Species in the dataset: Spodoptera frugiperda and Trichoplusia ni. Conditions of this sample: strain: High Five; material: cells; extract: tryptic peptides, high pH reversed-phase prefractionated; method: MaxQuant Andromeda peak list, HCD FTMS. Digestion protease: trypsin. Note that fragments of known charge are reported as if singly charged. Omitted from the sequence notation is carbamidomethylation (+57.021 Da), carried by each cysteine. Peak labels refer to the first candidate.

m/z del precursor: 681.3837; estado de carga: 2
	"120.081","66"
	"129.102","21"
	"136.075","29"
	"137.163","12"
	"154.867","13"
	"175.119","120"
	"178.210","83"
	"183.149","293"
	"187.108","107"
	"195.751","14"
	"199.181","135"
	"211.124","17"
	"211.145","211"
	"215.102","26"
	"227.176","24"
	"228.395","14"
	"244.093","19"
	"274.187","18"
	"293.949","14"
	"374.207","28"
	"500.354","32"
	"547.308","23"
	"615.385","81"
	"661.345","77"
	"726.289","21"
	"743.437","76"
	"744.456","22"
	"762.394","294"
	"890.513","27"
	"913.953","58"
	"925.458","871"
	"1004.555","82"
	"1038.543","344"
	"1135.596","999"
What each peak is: 136.075 imm. Y, 175.119 y1, 183.149 internal-LP-CO, 199.181 a2, 211.145 internal-LP, 227.176 b2, 374.207 internal-PLY, 547.308 y4, 661.345 y5, 762.394 y6, 925.458 y7, 1038.543 y8, 1135.596 y9
Assignment: LLPLYTNCVLR, probability 0.99
Modified residues: only the fixed ones
Molecular formula: C62H104N16O16S
Error: -0.6 ppm
From protein: Protein transport protein Sec24C isoform X1 (LOC113498362, A0A7E5W0N1)
Species: Trichoplusia ni
Residues the ladder does not order: C8-L10